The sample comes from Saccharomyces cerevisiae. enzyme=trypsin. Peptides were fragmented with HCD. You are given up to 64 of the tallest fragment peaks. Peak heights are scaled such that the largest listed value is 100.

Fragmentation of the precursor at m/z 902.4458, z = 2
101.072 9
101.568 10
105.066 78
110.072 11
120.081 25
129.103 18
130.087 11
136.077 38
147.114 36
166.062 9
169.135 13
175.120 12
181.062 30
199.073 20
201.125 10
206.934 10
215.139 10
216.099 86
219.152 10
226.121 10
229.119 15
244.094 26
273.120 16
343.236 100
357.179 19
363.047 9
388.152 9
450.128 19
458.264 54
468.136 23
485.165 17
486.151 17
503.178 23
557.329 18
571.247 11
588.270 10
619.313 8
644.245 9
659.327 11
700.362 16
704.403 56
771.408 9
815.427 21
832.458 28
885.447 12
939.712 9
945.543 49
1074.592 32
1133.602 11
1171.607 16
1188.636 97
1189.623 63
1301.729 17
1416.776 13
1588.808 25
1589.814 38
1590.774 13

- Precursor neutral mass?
  Subtract 1.00728 from the m/z and multiply the result by 2: 1802.877 Da.

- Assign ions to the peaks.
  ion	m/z
Q immonium	101.072
F immonium	120.081
y1-H2O+	129.103
y1-NH3+	130.087
y1+	147.114
b2-NH3+	199.073
int. DI-CO	201.125
b2+	216.099
int. DI	229.119
int. NE	244.094
b3+	273.120
y3+	343.236
int. INE	357.179
b4+	388.152
y4+	458.264
b5-H2O+	485.165
b5-NH3+	486.151
b5+	503.178
y5+	557.329
y12-NH3++	700.362
y6+	704.403
y7-NH3+	815.427
y7+	832.458
y8+	945.543
y9+	1074.592
y10-NH3+	1171.607
y10+	1188.636
y11+	1301.729
y12+	1416.776
y14+	1588.808
y14+ iso1	1589.814

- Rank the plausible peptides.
  SQGDDINELQFVDPVK (confident, 99%)

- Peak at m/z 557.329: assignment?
  At m/z 557.329 the ion is y5+, which denotes the last 5 residues (VDPVK), charge 1+.

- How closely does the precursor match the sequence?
  Compared with the calculated m/z (902.4416), the error amounts to +4.6 ppm.

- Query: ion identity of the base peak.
  It is y3+ at m/z 343.236: the last 3 residues (PVK), charge 1+.